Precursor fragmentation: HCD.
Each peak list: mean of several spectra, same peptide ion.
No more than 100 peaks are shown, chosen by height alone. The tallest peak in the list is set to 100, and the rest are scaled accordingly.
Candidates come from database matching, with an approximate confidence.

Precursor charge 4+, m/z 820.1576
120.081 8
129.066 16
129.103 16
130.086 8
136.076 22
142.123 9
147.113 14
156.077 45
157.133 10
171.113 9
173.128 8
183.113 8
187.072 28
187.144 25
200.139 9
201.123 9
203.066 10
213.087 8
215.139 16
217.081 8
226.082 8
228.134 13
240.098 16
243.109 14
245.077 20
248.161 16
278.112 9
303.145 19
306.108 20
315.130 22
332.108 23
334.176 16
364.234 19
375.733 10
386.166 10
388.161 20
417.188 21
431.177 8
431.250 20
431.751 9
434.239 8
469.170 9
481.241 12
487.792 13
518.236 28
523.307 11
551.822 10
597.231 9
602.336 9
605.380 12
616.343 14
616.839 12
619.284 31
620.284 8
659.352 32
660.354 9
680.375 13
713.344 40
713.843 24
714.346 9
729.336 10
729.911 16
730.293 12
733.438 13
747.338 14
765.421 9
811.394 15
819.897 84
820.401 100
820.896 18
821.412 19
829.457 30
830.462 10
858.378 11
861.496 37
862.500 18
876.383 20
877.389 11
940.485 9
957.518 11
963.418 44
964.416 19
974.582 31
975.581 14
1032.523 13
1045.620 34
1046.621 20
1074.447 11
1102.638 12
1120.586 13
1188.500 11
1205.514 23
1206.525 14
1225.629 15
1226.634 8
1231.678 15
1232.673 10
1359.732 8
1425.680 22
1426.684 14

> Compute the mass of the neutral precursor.
Take the m/z, subtract 1.00728, multiply what remains by 4, and you get 3276.601 Da.

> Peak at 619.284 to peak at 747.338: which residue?
The residue mass of glutamine (Q) is 128.059, which matches the gap of 128.054.

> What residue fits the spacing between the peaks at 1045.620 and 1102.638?
The distance between the peaks is 57.018, which fits the residue mass of glycine (G), 57.021.

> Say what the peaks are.
F immonium: 120.081
internal AG: 129.066
y1+: 156.077
internal VA: 171.113
internal LS-CO: 173.128
internal LS-H2O: 183.113
internal GE: 187.072
internal QV-CO: 200.139
internal LS: 201.123
internal SD: 203.066
internal SE: 217.081
internal QV: 228.134
internal NQ: 243.109
internal DE: 245.077
y2+: 303.145
internal GEQ: 315.130
internal SDE: 332.108
b3+: 364.234
internal AGEQ: 386.166
y3+: 417.188
internal SDEV: 431.177
b7++: 431.250
b7++ isotope: 431.751
b8++: 487.792
y4+: 518.236
b9++: 523.307
b10++: 551.822
b5+: 605.380
b11++: 616.343
b11++ isotope: 616.839
y5+: 619.284
y5+ isotope: 620.284
b12++: 680.375
y6-H2O+: 729.336
b13++: 729.911
b6+: 733.438
y6+: 747.338
b14++: 765.421
y7-H2O+: 858.378
b7+: 861.496
b7+ isotope: 862.500
y7+: 876.383
y7+ isotope: 877.389
y8+: 963.418
y8+ isotope: 964.416
b8+: 974.582
b8+ isotope: 975.581
b9+: 1045.620
b9+ isotope: 1046.621
y9-NH3+: 1074.447
b10+: 1102.638
y10-NH3+: 1188.500
y10+: 1205.514
y10+ isotope: 1206.525
b11+: 1231.678
b11+ isotope: 1232.673
b12+: 1359.732

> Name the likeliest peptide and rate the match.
{"ILHIQQQLAGEQVALSDEVNQSEQTTNFH": "99%"}